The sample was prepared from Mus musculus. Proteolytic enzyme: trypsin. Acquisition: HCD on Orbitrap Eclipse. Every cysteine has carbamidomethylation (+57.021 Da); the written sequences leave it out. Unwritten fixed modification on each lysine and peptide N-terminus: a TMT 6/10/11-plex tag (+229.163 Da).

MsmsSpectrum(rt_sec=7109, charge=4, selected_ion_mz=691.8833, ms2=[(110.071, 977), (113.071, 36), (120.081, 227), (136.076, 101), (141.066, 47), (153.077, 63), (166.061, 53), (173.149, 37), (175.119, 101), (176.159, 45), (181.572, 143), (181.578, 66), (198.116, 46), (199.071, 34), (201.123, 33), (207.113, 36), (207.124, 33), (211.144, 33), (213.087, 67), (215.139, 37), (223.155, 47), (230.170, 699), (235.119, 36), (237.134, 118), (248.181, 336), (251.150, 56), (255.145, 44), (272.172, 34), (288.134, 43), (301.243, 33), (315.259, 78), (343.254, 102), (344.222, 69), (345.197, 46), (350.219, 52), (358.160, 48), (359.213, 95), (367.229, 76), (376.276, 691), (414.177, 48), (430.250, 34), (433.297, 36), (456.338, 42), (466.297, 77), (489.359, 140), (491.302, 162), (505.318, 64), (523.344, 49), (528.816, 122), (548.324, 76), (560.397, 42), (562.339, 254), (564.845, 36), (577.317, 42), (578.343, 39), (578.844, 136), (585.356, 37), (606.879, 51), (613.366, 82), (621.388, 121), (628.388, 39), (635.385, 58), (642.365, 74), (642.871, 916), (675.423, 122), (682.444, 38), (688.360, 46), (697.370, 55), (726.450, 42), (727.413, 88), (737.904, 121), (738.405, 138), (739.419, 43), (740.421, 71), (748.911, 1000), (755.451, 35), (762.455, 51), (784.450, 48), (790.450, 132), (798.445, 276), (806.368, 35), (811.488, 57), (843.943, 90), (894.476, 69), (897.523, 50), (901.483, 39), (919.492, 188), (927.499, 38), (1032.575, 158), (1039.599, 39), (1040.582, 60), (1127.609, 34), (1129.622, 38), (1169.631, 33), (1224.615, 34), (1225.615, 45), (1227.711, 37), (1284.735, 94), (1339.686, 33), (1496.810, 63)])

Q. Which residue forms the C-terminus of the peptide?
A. Lysine, i.e. K.

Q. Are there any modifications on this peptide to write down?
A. None to report.

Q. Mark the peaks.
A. {"376.28": "y1", "491.30": "y2", "562.34": "y3", "675.42": "y4", "790.45": "y5", "919.49": "y6", "1032.58": "y7", "1169.63": "y8", "343.25": "b1", "528.82": "b7^2", "585.36": "b8^2", "1284.74": "b9", "642.87": "b9^2", "1496.81": "b11", "748.91": "b11^2", "798.45": "b12^2", "697.37": "b16^3", "901.48": "y6-H2O", "682.44": "b4-NH3", "811.49": "b5-NH3", "1039.60": "b7-NH3", "315.26": "a1", "201.12": "int. SL", "213.09": "int. DP", "223.16": "int. HL-CO", "237.13": "int. VH", "251.15": "int. HL", "350.22": "int. VHL", "358.16": "int. EVE", "110.07": "imm. H", "230.17": "intact tag"}

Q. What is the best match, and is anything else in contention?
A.
  ISLREVELDPDVHLEDIADK 0.99

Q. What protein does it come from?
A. Katanin p60 ATPase-containing subunit A-like 1 (Katnal1, Q8K0T4), residues 390 to 409.